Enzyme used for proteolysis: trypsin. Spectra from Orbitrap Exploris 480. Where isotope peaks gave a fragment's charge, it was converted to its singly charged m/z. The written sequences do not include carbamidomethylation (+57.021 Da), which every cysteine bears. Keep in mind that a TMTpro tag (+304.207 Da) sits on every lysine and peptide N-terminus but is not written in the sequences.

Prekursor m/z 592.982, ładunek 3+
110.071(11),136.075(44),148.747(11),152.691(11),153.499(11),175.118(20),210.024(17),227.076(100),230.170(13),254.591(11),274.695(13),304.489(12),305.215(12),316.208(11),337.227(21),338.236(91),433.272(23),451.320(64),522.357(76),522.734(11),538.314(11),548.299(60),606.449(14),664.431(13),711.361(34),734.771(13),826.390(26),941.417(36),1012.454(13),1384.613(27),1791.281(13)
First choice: QDYDDATAAAK
Match confidence: 0.99
Next best: none
Elemental formula: C64[13C]14H123N15[15N]4O27 | Bond coverage: 9 of 10 | Neutral mass: 1775.924 Da | Residues whose order the peaks leave open: none
Annotation: 522.357: y2, 451.320: y1, 548.299: b2, 136.075: imm Y, 941.417: b5, 711.361: b3, 826.390: b4, 433.272: b1, 664.431: y4, 1012.454: b6, 305.215: intact tag